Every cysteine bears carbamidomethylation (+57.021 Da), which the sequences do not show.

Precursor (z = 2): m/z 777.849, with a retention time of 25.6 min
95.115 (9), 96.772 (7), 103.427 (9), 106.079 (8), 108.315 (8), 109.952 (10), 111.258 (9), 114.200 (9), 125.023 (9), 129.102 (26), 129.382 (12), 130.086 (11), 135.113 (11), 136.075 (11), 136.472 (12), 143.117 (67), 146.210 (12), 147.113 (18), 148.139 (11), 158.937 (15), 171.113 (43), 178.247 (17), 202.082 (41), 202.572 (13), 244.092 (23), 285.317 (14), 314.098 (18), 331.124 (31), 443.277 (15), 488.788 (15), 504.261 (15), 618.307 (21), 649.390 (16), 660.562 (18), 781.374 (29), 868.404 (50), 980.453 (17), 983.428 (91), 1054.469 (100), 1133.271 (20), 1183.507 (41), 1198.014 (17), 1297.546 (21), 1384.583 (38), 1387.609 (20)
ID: AVSNEADSYNEEVK - 99%
Chemical formula: C64H99N17O28 | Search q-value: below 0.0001
Fragment assignments: 129.10: y1-H2O | 130.09: y1-NH3 | 136.08: immonium Y | 143.12: a2 | 147.11: y1 | 171.11: b2 | 202.08: int(SN) | 244.09: int(NE) | 331.12: int(SNE) | 504.26: y4 | 618.31: y5 | 781.37: y6 | 868.40: y7 | 983.43: y8 | 1054.47: y9 | 1183.51: y10 | 1297.55: y11 | 1384.58: y12

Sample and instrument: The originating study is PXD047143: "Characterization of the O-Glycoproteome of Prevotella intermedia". The sample was sourced from Prevotella intermedia ATCC 25611 = DSM 20706. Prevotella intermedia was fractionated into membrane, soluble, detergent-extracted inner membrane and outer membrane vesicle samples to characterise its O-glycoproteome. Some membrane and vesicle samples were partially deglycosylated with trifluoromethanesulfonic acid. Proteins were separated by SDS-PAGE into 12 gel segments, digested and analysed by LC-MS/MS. Sample conditions: strain: ATCC 25611. Proteins were subjected to digestion with trypsin. These spectra were measured on Orbitrap Fusion Lumos.